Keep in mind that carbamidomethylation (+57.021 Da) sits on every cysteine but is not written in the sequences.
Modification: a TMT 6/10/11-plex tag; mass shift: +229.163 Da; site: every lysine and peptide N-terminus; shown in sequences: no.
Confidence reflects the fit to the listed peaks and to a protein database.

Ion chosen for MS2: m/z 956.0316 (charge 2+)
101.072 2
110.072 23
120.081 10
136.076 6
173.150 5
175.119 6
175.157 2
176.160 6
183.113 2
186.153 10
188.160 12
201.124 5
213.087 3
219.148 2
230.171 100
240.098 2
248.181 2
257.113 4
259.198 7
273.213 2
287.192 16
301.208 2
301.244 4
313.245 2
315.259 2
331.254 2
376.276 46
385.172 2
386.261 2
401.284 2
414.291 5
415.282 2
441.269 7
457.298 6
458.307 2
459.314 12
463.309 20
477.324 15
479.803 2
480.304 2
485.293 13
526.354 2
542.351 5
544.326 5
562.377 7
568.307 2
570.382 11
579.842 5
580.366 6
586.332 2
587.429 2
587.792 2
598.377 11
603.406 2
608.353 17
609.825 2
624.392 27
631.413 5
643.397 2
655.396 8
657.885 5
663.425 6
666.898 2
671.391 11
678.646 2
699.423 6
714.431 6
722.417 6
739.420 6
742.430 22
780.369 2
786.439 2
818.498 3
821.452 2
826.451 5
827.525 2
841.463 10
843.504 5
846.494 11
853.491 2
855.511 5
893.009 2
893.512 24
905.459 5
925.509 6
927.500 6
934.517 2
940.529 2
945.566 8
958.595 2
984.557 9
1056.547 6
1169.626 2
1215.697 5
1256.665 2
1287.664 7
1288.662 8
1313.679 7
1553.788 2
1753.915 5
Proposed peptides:
1) GPTLGSIETSDFTK: almost certain
Modifications: only the fixed ones
Theoretical neutral mass: 1910.0403 Da
Mass error: +4.4 ppm
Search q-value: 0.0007
Protein match: Ubiquitin-conjugating enzyme E2 J2 (Ube2j2, Q6P073)
Residues: 126-139
Annotation: 120.081 is imm F; 230.171 is intact tag; 259.198 is a1+; 287.192 is b1+; 376.276 is y1+; 457.298 is a3+; 459.314 is y2-H2O+; 477.324 is y2+; 485.293 is b3+; 570.382 is a4+; 580.366 is b4-H2O+; 598.377 is b4+; 624.392 is y3+; 655.396 is b5+; 714.431 is a6+; 739.420 is y4+; 742.430 is b6+; 826.451 is y5+; 827.525 is a7+; 855.511 is b7+; 927.500 is y6+; 984.557 is b8+; 1056.547 is y7+; 1169.626 is y8+; 1256.665 is y9+; 1287.664 is b11+; 1288.662 is b11+ iso1; 1313.679 is y10+

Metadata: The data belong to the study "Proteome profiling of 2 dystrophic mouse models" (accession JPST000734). Species of origin: Mus musculus. Sample details: strain: C57BL/6 background; material: tibialis anterior muscle; health: mixed: healthy and Duchenne muscular dystrophy models; multiplexed genotypes: wild type, mdx, mdx52 (3 mice each); fraction: IEF fraction 40. Proteins were cut into peptides with trypsin. Precursors were fragmented using HCD; instrument: Q Exactive.